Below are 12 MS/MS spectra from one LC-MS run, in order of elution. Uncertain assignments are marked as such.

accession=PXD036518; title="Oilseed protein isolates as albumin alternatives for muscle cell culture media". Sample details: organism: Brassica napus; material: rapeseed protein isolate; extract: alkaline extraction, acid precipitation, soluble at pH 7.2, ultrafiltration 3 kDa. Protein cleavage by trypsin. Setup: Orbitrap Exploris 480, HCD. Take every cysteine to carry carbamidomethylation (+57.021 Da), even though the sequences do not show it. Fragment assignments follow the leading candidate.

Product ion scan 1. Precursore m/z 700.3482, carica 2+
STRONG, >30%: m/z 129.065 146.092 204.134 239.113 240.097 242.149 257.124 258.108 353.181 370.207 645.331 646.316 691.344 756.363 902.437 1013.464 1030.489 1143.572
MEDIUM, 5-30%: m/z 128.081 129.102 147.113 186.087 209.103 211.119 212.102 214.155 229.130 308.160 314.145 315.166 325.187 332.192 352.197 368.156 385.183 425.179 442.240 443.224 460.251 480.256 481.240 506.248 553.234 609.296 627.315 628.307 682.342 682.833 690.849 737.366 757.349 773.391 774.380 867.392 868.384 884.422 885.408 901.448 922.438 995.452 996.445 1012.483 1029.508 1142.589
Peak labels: 129.10: y1-18, 147.11: y1, 186.09: int(QG), 204.13: y2, 214.16: int(QI-28), 229.13: a2, 239.11: b2-18, 240.10: b2-17, 242.15: int(QI), 257.12: b2, 258.11: int(Q(+0.98)Q), 314.15: int(QQG), 315.17: y3-17, 332.19: y3, 352.20: b3-18, 353.18: b3-17, 370.21: b3, 385.18: int(QQQ), 442.24: y4-18, 443.22: y4-17, 460.25: y4, 480.26: b4-18, 481.24: b4-17, 609.30: b5-17, 646.32: y6, 691.34: prec-18^2, 757.35: y7-17, 774.38: y7, 885.41: y8-17, 902.44: y8, 922.44: b8-18, 1013.46: y9-17, 1030.49: y9, 1143.57: y10
Peptide matches:
1) QQIQQQGQ(+0.98)QQGK (more likely than not)
2) QQIQQ(+0.98)QGQQQGK (less likely)
3) QQIQQQ(+0.98)GQQQGK (less likely)
The peaks do not settle the modification site.

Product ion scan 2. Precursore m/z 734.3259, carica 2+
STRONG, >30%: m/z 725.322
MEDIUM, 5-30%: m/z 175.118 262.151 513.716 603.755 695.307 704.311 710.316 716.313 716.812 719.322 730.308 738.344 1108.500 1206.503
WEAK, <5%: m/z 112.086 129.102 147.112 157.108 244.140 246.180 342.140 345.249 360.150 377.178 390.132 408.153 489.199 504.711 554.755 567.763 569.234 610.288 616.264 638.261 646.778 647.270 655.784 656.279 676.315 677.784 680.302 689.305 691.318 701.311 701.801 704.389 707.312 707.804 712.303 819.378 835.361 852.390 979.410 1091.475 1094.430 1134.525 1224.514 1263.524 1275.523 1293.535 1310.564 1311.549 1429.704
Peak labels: 112.09: immonium R-17, 157.11: y1-18, 175.12: y1, 244.14: y2-18, 262.15: y2, 360.15: y3-17, 377.18: y3, 569.23: y9-18^2, 616.26: y5-17, 677.78: y11^2, 725.32: prec-18^2, 730.31: y6-17, 835.36: b7, 1091.48: b9, 1206.50: b10, 1275.52: b11-18, 1293.54: b11
Peptide matches:
1) LAQELQNQQDSR and a calcium ion in place of two protons (+37.947 Da), position not fixed by the fragments (about even)

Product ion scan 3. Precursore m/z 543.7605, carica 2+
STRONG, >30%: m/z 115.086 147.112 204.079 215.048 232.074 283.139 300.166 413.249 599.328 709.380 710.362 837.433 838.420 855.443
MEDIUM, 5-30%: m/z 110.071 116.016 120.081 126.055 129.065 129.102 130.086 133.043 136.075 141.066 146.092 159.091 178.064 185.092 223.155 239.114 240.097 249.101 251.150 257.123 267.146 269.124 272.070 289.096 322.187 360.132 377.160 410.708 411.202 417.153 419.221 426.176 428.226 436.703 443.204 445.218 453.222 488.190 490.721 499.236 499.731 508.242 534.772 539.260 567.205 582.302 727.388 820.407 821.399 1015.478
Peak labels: 110.07: immonium H, 129.10: y1-18, 130.09: y1-17, 133.04: immonium C(cam), 147.11: y1, 159.09: immonium W, 204.08: a2, 232.07: b2, 257.12: int(QQ), 267.15: int(LH(+15.99)), 283.14: y2-17, 289.10: int(CQ), 300.17: y2, 360.13: b3, 413.25: y3, 417.15: int(CQQ), 428.23: y6^2, 443.20: int(QQW), 453.22: int(WLH(+15.99)), 488.19: b4, 499.73: y7-17^2, 508.24: y7^2, 582.30: y4-17, 599.33: y4, 710.36: y5-17, 727.39: y5, 838.42: y6-17, 855.44: y6, 1015.48: y7
Peptide matches:
1) ACQQWLH(+15.99)K (more likely than not)

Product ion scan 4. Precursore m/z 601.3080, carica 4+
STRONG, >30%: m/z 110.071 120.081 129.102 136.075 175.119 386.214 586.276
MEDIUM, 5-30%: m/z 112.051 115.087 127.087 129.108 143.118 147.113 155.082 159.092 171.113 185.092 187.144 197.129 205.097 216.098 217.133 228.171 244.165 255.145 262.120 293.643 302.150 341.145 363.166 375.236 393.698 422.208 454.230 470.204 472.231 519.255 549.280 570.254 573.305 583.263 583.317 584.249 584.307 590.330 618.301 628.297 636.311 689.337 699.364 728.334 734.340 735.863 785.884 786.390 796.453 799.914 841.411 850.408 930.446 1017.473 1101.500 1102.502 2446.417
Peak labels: 110.07: immonium H, 120.08: immonium F, 127.09: int(GP-28), 136.08: immonium Y, 155.08: int(GP), 175.12: y1, 216.10: int(NT), 228.17: b2, 255.15: y2-17, 262.12: int(FN), 363.17: int(FNT), 375.24: b3, 386.21: y4, 393.70: y8^2, 422.21: y9^2, 549.28: y5, 573.31: b5-17, 590.33: b5, 618.30: y6, 628.30: y13^2, 689.34: y7, 785.88: y16^2, 786.39: y8, 799.91: b15-18^2, 841.41: y17-18^2, 850.41: y17^2, 930.45: y10, 1017.47: y11
Peptide matches:
1) VKFNTIETTLTHSSGPAS(-18.01)YGGPR (highly likely)
Theoretical neutral mass: 2401.2026 Da; Intensity explained: 50%; Bond coverage: 15 of 22; Order not fixed by the main ion series: V1-K2, N4-T5, T8-L10, T11-H12, G20-P22

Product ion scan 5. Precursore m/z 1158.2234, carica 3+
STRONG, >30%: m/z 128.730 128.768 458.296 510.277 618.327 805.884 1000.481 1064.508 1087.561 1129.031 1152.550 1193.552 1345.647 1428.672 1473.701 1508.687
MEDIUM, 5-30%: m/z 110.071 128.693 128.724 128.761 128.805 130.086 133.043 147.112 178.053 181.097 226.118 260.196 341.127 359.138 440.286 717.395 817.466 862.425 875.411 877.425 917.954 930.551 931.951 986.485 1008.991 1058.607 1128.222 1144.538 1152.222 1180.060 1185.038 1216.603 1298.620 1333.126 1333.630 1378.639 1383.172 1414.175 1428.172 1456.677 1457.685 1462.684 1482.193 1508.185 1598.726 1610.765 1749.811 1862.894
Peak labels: 110.07: immonium H, 130.09: y1-17, 133.04: immonium C(cam), 147.11: y1, 226.12: b2, 260.20: y2, 341.13: int(CPT-18), 359.14: int(CPT), 440.29: y4-18, 458.30: y4, 510.28: b4, 618.33: y5, 717.40: y6, 805.88: y13^2, 817.47: b7, 862.43: y14^2, 875.41: b14^2, 877.43: y7, 930.55: b8, 931.95: b15^2, 1000.48: b16^2, 1058.61: b9, 1064.51: b17^2, 1087.56: y9, 1129.03: b18^2, 1152.22: prec-18^3, 1152.55: prec-17^3, 1185.04: b19-17^2, 1193.55: b19^2, 1216.60: y10, 1298.62: b21^2, 1345.65: y11, 1378.64: b22^2, 1428.17: b23^2, 1428.67: b23^2 iso1, 1456.68: y12-17, 1457.69: y12-17 iso1, 1473.70: y12, 1482.19: y24^2, 1508.19: b24^2, 1508.69: b24^2 iso1, 1598.73: b26-17^2, 1610.77: y13, 1749.81: b14, 1862.89: b15
Peptide matches:
1) PQQRPPLLQQCCNELHQEEPLCVCPTLK (almost certain)
Theoretical neutral mass: 3471.6520 Da; Intensity explained: 82%; Bond coverage: 17 of 27; Order not fixed by the main ion series: P1-Q2, Q3-R4, P5-L7, Q10-E14, P20-L21, P25-T26

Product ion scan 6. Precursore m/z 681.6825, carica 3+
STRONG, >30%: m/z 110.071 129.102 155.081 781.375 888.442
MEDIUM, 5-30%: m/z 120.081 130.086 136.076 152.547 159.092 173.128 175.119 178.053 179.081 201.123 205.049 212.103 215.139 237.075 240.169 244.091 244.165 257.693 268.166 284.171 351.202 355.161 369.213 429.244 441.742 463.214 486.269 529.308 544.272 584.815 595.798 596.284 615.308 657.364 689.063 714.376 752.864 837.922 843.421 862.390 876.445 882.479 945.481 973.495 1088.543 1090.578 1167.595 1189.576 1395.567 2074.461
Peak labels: 110.07: immonium H, 129.10: y1-18, 130.09: y1-17, 155.08: b2, 173.13: int(TV-28), 201.12: int(TV), 212.10: int(PN), 215.14: int(IT), 240.17: a3, 268.17: b3, 284.17: y2, 351.20: b4-18, 369.21: b4, 486.27: y4, 615.31: y5, 714.38: y6, 752.86: y13^2, 781.38: y14^2, 837.92: y15^2, 843.42: y7, 876.45: b9, 888.44: y16^2, 973.50: b10, 1167.60: y10
Peptide matches:
1) PGITLGDTVPNLEVETTHK with a sodium ion in place of a proton (+21.982 Da) (unlocalised) (highly likely)

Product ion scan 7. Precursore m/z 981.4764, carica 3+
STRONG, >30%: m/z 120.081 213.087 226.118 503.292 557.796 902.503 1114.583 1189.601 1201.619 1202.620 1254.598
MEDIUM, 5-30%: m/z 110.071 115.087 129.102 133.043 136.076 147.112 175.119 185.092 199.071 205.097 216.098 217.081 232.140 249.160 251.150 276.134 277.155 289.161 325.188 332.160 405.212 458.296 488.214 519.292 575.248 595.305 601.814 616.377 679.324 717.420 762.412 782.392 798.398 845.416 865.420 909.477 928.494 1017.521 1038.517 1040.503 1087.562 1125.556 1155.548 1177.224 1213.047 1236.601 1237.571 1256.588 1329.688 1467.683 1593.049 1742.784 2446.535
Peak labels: 120.08: immonium F, 175.12: y1, 185.09: int(SP), 199.07: int(ES-18), 213.09: int(PD), 216.10: int(QS), 217.08: int(ES), 276.13: int(FQ), 289.16: y2, 488.21: int(PDFQ), 503.29: y4, 557.80: y10^2, 575.25: int(PDFQS), 616.38: y5, 717.42: y6, 762.41: b7, 902.50: y8, 909.48: b8, 1017.52: y9, 1038.52: b9, 1114.58: y10, 1125.56: b10, 1201.62: y11, 1202.62: y11 iso1, 1237.57: b11-17, 1254.60: b11
Peptide matches:
1) KATTFNVFESQ(+0.98)PDFQSPN(+0.98)GQTITINR (almost certain)
Theoretical neutral mass: 2941.4094 Da; Intensity explained: 56%; Bond coverage: 14 of 25; Order not fixed by the main ion series: K1-V7, P12-Q15, G19-Q20, T23-I24

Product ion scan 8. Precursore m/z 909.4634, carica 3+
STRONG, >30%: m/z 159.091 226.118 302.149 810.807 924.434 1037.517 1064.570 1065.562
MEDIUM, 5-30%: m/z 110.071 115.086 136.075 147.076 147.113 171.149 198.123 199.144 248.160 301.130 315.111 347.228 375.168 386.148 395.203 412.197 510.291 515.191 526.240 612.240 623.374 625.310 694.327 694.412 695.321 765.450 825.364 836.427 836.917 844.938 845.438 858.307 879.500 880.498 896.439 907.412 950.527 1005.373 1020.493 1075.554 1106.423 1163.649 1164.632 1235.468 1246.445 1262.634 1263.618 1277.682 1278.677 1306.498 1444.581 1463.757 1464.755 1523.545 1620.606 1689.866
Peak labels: 110.07: immonium H, 136.08: immonium Y, 147.11: y1, 159.09: immonium W, 198.12: int(PQ-28), 226.12: int(PQ), 248.16: y2, 301.13: int(WN), 347.23: y3, 395.20: b4, 412.20: int(PQW), 510.29: y4, 526.24: int(PQWN), 623.37: y5, 625.31: int(PQWNV), 694.33: b7, 694.41: y6, 765.45: y7, 825.36: b8, 836.43: y15-18^2, 836.92: y15-17^2, 845.44: y15^2, 879.50: y8, 896.44: a9, 907.41: b9-17, 924.43: b9, 950.53: y9, 1020.49: b10-17, 1037.52: b10, 1065.56: y10, 1164.63: y11, 1262.63: b12, 1278.68: y12, 1464.76: y13, 1689.87: y15
Peptide matches:
1) GSIHNNAMVLPQWNVN(+0.98)ANAALYVTK (about even)
2) GSIHNNAMVLPQWN(+0.98)VNANAALYVTK (less likely)
3) GSIHNNAMVLPQ(+0.98)WNVNANAALYVTK (less likely)
4) GSIHNNAMVLPQWNVNANAALYVTK picked at isotope +1 (less likely)

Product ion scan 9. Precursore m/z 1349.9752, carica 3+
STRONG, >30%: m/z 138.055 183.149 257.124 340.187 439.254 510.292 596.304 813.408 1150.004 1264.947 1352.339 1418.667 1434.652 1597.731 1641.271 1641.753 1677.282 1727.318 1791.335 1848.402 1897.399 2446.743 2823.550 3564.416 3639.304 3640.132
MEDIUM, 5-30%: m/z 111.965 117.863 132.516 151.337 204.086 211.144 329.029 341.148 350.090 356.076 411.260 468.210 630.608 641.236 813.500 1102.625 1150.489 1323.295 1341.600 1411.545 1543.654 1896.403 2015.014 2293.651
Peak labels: 257.12: b3, 340.19: int(PIE), 439.25: int(PIEV), 510.29: int(PIEVA), 596.30: b6, 813.41: y9, 1418.67: y26^2, 1434.65: b26-18^2, 1641.75: y30^2, 1677.28: y31^2, 1791.34: y33^2, 1896.40: y35^2
Peptide matches:
1) AGQPIEVAPSYVFLACN(+0.98)HCSSYFTGQVLHPN(+0.98)GGAIVNA (less likely)
2) AGQPIEVAPSYVFLACNHCSSYFTGQ(+0.98)VLHPN(+0.98)GGAIVNA (less likely)
3) AGQPIEVAPSYVFLACN(+0.98)HCSSYFTGQVLHPNGGAIVN(+0.98)A (less likely)
The peaks do not settle the modification site.

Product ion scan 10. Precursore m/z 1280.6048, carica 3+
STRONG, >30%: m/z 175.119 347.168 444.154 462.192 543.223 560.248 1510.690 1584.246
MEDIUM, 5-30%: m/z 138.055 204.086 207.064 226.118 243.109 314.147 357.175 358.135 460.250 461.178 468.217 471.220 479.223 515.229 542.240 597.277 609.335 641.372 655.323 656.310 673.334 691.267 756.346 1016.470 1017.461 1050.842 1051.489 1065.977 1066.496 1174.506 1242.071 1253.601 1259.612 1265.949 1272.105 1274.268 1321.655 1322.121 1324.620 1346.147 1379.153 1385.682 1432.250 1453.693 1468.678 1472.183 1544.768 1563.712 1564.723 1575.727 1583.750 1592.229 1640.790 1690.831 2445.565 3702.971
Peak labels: 175.12: y1, 226.12: int(PQ), 243.11: b2, 314.15: b3, 347.17: y3, 444.15: b4-17, 461.18: b4, 462.19: y4, 542.24: b5-18, 543.22: b5-17, 560.25: b5, 597.28: int(PQWNA), 609.34: b6-64, 655.32: b6-18, 656.31: b6-17, 673.33: b6, 691.27: y6, 1017.46: y9, 1051.49: y19^2, 1253.60: y11, 1324.62: y12, 1510.69: y14, 1575.73: y29-17^2, 1584.25: y29^2, 1640.79: y30^2
Peptide matches:
1) QNAM(+15.99)VLPQWNANANAVLYVTDGEAHVQVVNDN(+0.98)GDR (highly likely)
Theoretical neutral mass: 3838.7969 Da; Intensity explained: 50%; Bond coverage: 14 of 34; Order not fixed by the main ion series: Q1-N2, P7-V16, L17-D21, G22-E23, H25-V26, Q27-V29, N30-D31, G33-D34

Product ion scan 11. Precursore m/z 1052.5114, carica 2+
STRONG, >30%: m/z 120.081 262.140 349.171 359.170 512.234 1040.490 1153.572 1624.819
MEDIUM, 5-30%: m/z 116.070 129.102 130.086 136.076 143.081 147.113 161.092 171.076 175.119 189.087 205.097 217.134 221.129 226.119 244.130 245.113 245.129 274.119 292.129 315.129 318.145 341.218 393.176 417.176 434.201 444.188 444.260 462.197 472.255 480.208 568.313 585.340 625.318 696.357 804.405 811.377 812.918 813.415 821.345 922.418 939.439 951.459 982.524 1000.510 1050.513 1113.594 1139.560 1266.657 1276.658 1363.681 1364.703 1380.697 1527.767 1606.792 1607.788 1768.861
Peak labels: 120.08: immonium F, 129.10: y1-18, 130.09: y1-17, 136.08: immonium Y, 147.11: y1, 161.09: a2, 171.08: b2-18, 189.09: b2, 205.10: int(FG), 217.13: int(PF-28), 244.13: y2-18, 245.11: y2-17, 245.13: int(PF), 262.14: y2, 274.12: int(FGS-18), 292.13: int(FGS), 315.13: int(QDA), 318.15: b3-18, 341.22: int(NLL), 349.17: y3, 359.17: int(PFN), 393.18: b4, 462.20: b5-18, 472.26: int(PFNL), 480.21: b5, 512.23: y4, 585.34: int(PFNLL), 625.32: y5, 696.36: y6, 804.41: y14-17^2, 811.38: y7, 812.92: y14^2, 813.42: y14^2 iso1, 821.35: b8-17, 922.42: y8-17, 939.44: y8, 951.46: b9, 1040.49: y9, 1153.57: y10, 1266.66: y11, 1363.68: y12-17, 1380.70: y12, 1527.77: y13, 1607.79: y14-17, 1624.82: y14, 1768.86: y16
Peptide matches:
1) STFGSPFNLLTQDAIYSN(+0.98)K (almost certain)
Theoretical neutral mass: 2103.0161 Da; Intensity explained: 88%; Bond coverage: 17 of 18; From protein: (rape) hypothetical protein (BnaA01g24560D, A0A078H9R3); Protein's organism: Brassica napus; Order not fixed by the main ion series: S1-T2

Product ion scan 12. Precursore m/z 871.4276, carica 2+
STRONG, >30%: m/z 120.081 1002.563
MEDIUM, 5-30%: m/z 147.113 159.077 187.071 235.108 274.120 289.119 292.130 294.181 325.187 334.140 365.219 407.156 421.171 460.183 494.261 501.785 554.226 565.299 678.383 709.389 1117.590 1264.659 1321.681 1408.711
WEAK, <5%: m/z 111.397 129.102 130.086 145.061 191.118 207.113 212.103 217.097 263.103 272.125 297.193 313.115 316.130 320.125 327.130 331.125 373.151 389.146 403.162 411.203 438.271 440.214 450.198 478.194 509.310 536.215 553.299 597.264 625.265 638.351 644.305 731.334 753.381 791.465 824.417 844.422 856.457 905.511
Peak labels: 120.08: immonium F, 129.10: y1-18, 130.09: y1-17, 145.06: int(SG), 147.11: y1, 159.08: a2, 187.07: b2, 207.11: int(FS-28), 212.10: int(PN), 217.10: int(FS-18), 235.11: int(FS), 263.10: int(FD), 272.13: int(AEA), 274.12: int(FSG-18), 292.13: int(FSG), 294.18: y2, 316.13: b3-18, 320.13: int(GFD), 325.19: int(PNI), 327.13: int(DPN), 334.14: b3, 365.22: y3, 403.16: b4-18, 407.16: int(SGFD), 421.17: b4, 438.27: int(PNII), 440.21: int(DPNI), 450.20: a5, 460.18: b5-18, 478.19: b5, 494.26: y4, 501.79: y9^2, 509.31: int(PNIIA), 565.30: y5, 597.26: a6, 625.27: b6, 638.35: int(PNIIAE), 678.38: y6, 791.47: y7, 905.51: y8, 1002.56: y9, 1117.59: y10, 1264.66: y11, 1321.68: y12, 1408.71: y13
Peptide matches:
1) N(+0.98)AFSGFDPNIIAEAFK (almost certain)
Theoretical neutral mass: 1740.8359 Da; Intensity explained: 88%; Bond coverage: 14 of 15; Order not fixed by the main ion series: N1-A2